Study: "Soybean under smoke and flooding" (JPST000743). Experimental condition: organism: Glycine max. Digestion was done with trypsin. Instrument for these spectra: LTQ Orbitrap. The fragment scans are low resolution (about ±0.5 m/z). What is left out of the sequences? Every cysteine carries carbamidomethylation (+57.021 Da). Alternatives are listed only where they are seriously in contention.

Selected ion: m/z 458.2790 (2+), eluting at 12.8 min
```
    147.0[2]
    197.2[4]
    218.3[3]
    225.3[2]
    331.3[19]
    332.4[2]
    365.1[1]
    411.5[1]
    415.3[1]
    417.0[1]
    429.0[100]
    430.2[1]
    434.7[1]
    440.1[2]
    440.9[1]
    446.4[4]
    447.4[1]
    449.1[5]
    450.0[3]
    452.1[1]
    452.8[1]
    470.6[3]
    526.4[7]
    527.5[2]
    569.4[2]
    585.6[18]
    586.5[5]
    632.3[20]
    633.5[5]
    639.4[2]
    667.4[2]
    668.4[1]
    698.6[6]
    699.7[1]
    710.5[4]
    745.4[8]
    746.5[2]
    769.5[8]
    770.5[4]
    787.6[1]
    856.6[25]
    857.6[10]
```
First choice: GLISVDLAK
Confidence: low, 45%
Also possible: GLLSVDLAK (low, 45%)
The I/L forms fit the peaks equally well.
Measured neutral mass: 914.543 Da
Peak identities, taking the likeliest candidate: y2 218.3, y3 331.3, y4 446.4, y4 iso1 447.4, b5 470.6, b6 585.6, b6 iso1 586.5, y6 632.3, y6 iso1 633.5, b7 698.6, b7 iso1 699.7, y7 745.4, y7 iso1 746.5, b8 769.5, b8 iso1 770.5